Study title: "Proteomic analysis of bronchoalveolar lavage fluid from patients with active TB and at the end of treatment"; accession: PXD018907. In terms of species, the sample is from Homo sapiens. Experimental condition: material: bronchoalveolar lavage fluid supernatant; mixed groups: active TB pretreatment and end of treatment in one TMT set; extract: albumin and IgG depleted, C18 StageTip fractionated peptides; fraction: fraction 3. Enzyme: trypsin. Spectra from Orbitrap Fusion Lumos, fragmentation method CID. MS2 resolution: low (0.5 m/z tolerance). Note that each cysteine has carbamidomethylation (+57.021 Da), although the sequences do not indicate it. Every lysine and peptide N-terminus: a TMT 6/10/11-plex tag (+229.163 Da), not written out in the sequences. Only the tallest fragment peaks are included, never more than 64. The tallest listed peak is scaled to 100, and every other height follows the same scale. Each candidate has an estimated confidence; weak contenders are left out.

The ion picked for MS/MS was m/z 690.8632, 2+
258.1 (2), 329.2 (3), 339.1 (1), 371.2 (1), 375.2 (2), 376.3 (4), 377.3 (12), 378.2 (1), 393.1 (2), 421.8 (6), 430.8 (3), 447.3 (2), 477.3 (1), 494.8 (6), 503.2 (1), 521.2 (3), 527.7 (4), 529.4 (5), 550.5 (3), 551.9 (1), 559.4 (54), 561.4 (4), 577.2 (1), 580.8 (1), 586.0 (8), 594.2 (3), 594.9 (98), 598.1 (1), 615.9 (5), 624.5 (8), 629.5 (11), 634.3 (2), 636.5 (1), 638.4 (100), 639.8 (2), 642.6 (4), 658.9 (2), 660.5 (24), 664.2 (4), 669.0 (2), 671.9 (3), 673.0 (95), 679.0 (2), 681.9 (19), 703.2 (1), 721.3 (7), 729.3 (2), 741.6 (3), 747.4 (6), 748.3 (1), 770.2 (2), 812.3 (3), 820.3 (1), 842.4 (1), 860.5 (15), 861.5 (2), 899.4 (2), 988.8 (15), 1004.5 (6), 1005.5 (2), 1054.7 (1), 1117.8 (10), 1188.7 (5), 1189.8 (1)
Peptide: FPSVSLQEASS
Match probability: 0.99
PTMs: only the fixed ones; Formula: C58[13C]4H98N13[15N]O21; Calculated monoisotopic mass: 1379.7136 Da; Share of listed intensity explained: 23%; Bonds covered: 8 of 10; From protein: Proline-rich protein 4 (PRR4, Q16378); Position in protein: 107-117; Precursor neutral mass: 1379.712 Da
Identified fragments:
660.5: b4
681.9: p-H2O 2+
860.5: b6
988.8: b7
377.3: b1
1117.8: b8
721.3: y7
1004.5: y10
747.4: b5
1188.7: b9
561.4: b3
521.2: y5
1005.5: y10 iso1
393.1: y4
861.5: b6 iso1
729.3: b5-H2O
634.3: y6
1189.8: b9 iso1
378.2: b1 iso1
748.3: b5 iso1